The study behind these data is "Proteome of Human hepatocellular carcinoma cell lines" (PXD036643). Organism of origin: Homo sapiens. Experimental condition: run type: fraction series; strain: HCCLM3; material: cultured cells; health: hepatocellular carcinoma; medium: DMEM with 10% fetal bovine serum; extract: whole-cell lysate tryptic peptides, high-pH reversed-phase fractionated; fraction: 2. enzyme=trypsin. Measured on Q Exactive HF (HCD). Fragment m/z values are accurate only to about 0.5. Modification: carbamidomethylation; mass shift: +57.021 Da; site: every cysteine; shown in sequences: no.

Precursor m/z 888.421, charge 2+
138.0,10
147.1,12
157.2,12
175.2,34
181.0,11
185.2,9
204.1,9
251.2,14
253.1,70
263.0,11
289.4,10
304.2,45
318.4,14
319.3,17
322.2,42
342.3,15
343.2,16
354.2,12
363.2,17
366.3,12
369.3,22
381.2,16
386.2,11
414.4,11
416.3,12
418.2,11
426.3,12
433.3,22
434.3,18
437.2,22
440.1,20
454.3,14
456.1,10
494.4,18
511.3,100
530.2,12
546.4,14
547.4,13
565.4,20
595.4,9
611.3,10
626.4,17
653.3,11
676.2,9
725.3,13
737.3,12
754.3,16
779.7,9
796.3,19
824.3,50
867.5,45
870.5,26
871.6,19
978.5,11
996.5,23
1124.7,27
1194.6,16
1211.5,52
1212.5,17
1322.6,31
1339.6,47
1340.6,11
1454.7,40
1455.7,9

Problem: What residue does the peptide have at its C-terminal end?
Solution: R = arginine.

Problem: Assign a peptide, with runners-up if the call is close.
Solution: ALHDQSQELQDAAGHR (99%)

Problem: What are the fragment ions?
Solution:
- a2 or y1-18, 157.2
- y1, 175.2
- b2, 185.2
- b3-18, 304.2
- b3, 322.2
- y3, 369.3
- b4, 437.2
- y4, 440.1
- y5-17, 494.4
- y5, 511.3
- b5, 565.4
- y6, 626.4
- y7-17, 737.3
- y7, 754.3
- y8, 867.5
- y9-18, 978.5
- y9, 996.5
- y10, 1124.7
- y11-17, 1194.6
- y11, 1211.5
- y11+i, 1212.5
- y12-17, 1322.6
- y12, 1339.6
- y12+i, 1340.6
- y13, 1454.7
- y13+i, 1455.7

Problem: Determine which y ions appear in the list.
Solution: y1, y3, y4, y5, y6, y7, y8, y9, y10, y11, y12 and y13.

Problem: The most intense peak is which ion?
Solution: m/z 511.3 is labelled y5, which refers to the last 5 residues (AAGHR), charge 1+.

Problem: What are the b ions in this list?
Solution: b2, b3, b4 and b5.

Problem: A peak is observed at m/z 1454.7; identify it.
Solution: mz=1454.7; ion=y13; description=the last 13 residues (DQSQELQDAAGHR), charge 1+